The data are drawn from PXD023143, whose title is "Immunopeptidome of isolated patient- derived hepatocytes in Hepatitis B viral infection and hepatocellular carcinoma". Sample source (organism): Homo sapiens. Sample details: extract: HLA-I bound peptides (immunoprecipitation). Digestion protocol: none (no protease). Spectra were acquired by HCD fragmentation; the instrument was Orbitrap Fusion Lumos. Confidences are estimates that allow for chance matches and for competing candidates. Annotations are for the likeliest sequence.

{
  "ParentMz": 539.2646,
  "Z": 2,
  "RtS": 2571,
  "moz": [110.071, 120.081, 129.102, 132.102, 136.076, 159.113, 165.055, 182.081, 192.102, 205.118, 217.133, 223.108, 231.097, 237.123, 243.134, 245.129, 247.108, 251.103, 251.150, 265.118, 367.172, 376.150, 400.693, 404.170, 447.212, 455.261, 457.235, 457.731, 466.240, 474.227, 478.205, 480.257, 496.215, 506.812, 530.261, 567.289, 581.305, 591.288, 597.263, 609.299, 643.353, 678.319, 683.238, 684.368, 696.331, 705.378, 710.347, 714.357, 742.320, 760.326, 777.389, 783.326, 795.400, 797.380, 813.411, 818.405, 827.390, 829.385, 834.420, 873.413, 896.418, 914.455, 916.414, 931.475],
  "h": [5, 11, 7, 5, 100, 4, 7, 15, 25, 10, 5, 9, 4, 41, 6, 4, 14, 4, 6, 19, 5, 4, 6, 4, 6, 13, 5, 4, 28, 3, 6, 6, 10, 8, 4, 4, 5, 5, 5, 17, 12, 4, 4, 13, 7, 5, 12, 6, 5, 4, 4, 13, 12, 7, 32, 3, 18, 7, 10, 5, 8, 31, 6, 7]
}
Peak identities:
136.076 imm(Y)
237.123 a2
813.411 y7
914.455 y8
466.240 internal QHLS
265.118 b2
247.108 b2-H2O
455.261 y4
684.368 y6
795.400 y7-H2O
205.118 y2
496.215 internal ETQH
480.257 internal TQHL
251.150 internal HL
367.172 internal TQH
110.071 imm(H)
742.320 b6-H2O
873.413 b7
760.326 b6
376.150 b3-H2O
231.097 internal TE
457.731 y8++
530.261 precursor-H2O++
Peptide call: YTETQHLSV (0.99)
Modified residues: none
Chemical formula: C47H72N12O17
Matched intensity: 55%
Bond coverage: 6 of 8
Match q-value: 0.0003
Source protein: Solute carrier organic anion transporter family member 2B1 (SLCO2B1, O94956)
Likely interfering peptide: FPESQTKEL/2 at m/z 539.77, with y1 132.102, b2 245.129, y6 705.378, b7 818.405, y7 834.420, y8 931.475